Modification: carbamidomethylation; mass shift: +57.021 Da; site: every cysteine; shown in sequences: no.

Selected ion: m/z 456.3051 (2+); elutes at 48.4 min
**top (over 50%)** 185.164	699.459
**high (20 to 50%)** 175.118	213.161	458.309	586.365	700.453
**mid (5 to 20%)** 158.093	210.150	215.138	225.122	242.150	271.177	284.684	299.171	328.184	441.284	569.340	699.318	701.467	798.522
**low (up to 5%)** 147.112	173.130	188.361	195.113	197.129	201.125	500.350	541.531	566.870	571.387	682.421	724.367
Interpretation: LVLQGLLR (confident)
Mods: none
Molecular formula: C42H78N12O10
Explained intensity: 78%
Source protein: V-type proton ATPase subunit E 2 (ATP6V1E2, Q96A05)
Protein positions: 119-126
Protein's organism: Homo sapiens
Observed mass: 910.596 Da
Residues the ladder does not order: G5-L7
Fragment matches:
158.09  y1-NH3
175.12  y1
185.16  a2
213.16  b2
242.15  int(LQ)
271.18  y2-NH3
299.17  int(LQG)
441.28  y4-NH3
458.31  y4
569.34  y5-NH3
586.37  y5
682.42  y6-NH3
699.46  y6
798.52  y7

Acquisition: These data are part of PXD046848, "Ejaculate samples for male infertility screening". Derived from Homo sapiens. The study compares the proteome of whole ejaculate with the proteomes of seminal plasma and spermatozoa separated from the same ejaculate. The aim is to judge whether ejaculate can serve as a simple specimen for protein markers of male fertility. Semen came from three healthy normozoospermic fertile donors; each fraction was measured by label-free shotgun proteomics with technical replicate injections. Conditions of this sample: material: spermatozoa; clinical group: healthy normozoospermic fertile. Protease used: trypsin. Spectra were acquired on Q Exactive HF.